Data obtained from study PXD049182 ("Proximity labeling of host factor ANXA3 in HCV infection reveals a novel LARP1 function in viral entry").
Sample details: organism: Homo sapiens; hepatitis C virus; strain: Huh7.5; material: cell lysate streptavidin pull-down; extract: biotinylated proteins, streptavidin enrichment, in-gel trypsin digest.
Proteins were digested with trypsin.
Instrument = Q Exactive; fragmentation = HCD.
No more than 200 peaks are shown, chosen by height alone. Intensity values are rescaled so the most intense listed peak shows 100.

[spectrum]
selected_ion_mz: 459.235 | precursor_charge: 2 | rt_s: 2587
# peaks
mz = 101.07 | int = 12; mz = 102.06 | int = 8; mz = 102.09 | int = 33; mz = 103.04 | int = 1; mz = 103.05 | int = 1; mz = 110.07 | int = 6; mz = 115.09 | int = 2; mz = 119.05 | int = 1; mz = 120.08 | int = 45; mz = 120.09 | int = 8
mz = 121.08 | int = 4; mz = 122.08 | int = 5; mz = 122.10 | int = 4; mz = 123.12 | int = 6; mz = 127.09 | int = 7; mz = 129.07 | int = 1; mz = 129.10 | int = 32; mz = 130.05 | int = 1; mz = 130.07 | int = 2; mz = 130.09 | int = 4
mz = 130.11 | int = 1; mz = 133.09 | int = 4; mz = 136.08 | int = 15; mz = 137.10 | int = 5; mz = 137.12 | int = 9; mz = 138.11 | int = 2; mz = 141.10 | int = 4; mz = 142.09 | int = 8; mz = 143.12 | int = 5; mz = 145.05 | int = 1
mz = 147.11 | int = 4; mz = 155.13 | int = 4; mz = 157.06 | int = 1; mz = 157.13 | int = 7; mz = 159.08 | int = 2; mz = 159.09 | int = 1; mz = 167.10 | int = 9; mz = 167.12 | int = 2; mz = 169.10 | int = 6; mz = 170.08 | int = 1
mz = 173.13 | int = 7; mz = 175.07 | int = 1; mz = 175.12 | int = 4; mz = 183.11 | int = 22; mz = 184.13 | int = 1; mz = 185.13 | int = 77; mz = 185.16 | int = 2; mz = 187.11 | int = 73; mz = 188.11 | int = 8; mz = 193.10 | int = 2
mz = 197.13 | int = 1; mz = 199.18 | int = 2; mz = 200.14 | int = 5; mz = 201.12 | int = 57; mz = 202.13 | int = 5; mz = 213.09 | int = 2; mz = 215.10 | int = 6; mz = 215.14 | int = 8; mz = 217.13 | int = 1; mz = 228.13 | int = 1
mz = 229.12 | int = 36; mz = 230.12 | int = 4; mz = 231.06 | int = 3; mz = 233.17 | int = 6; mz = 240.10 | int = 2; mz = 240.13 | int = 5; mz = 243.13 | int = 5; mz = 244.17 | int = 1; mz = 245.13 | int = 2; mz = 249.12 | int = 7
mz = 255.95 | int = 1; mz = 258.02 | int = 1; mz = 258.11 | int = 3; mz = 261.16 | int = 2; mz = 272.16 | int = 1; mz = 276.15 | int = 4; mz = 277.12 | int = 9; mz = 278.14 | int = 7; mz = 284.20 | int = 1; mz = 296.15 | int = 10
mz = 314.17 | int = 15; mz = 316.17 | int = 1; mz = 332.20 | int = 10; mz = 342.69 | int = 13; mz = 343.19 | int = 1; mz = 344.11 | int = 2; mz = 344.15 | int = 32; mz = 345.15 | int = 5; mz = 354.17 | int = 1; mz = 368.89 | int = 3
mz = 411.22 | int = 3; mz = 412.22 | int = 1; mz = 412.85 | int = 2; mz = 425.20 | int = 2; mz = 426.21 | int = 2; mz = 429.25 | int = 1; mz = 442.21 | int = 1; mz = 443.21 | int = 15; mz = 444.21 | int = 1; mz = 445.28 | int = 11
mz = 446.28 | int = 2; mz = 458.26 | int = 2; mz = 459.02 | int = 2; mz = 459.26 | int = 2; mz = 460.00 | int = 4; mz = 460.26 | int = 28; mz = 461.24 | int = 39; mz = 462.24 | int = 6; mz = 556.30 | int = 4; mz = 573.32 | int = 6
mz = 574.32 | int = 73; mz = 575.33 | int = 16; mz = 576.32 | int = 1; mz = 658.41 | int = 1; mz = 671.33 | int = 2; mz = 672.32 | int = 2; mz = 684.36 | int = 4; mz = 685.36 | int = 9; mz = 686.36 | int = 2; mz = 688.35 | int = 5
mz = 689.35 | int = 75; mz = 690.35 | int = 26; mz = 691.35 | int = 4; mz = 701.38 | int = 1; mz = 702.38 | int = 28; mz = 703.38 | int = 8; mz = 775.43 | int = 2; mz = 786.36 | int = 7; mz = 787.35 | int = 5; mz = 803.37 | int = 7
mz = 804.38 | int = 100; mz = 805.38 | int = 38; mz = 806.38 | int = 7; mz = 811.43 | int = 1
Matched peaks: 185.13 [y1]; 314.17 [y2]; 461.24 [y3]; 574.32 [y4]; 689.35 [y5]; 804.38 [y6]; 229.12 [b2]; 344.15 [b3]; 167.12 [y1-H2O]; 672.32 [y5-NH3]; 786.36 [y6-H2O]; 787.35 [y6-NH3]; 201.12 [a2]; 231.06 [int DD]; 233.17 [int IF-CO]; 249.12 [int FE-CO]; 261.16 [int IF]; 277.12 [int FE]; 102.06 [Imm-E]; 120.08 [Imm-F]; 121.08 [Imm-F isotope]; 202.13 [a2 isotope]; 230.12 [b2 isotope]; 345.15 [b3 isotope]; 462.24 [y3 isotope]; 575.33 [y4 isotope]; 690.35 [y5 isotope]; 691.35 [y5 2nd isotope]; 805.38 [y6 isotope]; 806.38 [y6 2nd isotope]
First choice: IDDIFER(+10.01), probability 0.99
Modifications: a heavy SILAC label on R7 | Chemical formula: C34[13C]6H62N6[15N]4O14 | Calculated monoisotopic mass: 916.4530 Da | Intensity explained: 54% | Backbone bonds with an ion: 6 of 6 | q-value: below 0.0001 | Stretches of unproven order: none